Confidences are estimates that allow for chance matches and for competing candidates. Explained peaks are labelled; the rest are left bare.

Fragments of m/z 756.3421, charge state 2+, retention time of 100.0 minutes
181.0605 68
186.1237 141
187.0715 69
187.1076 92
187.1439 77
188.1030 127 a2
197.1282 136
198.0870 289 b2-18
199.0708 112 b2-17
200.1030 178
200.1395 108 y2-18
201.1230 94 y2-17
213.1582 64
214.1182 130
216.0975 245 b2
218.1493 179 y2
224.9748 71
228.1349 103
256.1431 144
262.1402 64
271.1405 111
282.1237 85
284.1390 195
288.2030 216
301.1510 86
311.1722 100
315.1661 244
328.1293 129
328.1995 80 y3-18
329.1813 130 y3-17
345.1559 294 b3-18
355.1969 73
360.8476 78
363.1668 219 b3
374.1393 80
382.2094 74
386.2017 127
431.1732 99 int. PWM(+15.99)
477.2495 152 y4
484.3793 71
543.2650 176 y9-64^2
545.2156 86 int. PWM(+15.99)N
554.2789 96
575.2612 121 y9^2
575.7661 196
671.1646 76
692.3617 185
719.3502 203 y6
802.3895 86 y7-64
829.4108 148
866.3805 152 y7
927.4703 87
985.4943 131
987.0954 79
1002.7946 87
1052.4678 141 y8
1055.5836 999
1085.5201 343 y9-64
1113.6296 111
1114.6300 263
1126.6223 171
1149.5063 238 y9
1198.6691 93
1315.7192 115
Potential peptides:
- QSFPWM(+15.99)NQMQAK [99%]
Modified residues: oxidation on M6
Chemical formula: C66H98N18O19S2
Share of listed intensity explained: 39%
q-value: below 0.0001
Protein match: Thiol:disulfide interchange protein DsbE, putative (CT1072, Q8KDH8)
Species: Chlorobaculum tepidum
Neutral mass: 1510.670 Da

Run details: Species of origin: Chlorobaculum tepidum TLS. Sample conditions: material: whole cell lysate; time: 40 hours post incubation. Proteins were proteolysed with trypsin. Fragmentation = HCD.